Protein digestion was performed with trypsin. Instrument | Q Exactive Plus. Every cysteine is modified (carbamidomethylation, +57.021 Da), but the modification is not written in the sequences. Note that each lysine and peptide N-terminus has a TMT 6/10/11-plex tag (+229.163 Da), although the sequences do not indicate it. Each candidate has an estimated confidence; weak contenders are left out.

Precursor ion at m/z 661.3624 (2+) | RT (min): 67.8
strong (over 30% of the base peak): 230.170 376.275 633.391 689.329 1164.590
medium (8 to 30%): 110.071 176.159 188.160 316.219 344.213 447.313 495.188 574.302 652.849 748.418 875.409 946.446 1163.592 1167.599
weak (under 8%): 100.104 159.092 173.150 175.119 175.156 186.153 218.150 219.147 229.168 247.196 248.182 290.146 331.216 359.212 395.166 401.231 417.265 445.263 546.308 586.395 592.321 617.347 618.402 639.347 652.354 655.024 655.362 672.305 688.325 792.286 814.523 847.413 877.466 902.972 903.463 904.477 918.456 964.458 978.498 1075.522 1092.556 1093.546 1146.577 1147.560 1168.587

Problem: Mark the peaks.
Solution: y1 at 376.275 | y2 at 447.313 | y3 at 633.391 | y4 at 748.418 | y5 at 877.466 | b1 at 344.213 | b2 at 445.263 | b3 at 574.302 | b4 at 689.329 | b5 at 875.409 | b6 at 946.446 | b4-NH3 at 672.305 | a1 at 316.219 | a2 at 417.265 | a3 at 546.308 | a5 at 847.413 | a6 at 918.456 | prec-H2O^2 at 652.354 | prec-NH3^2 at 652.849 | immonium W at 159.092 | tag ion at 230.170

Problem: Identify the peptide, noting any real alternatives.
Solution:
#1 NTEDWAK, near certain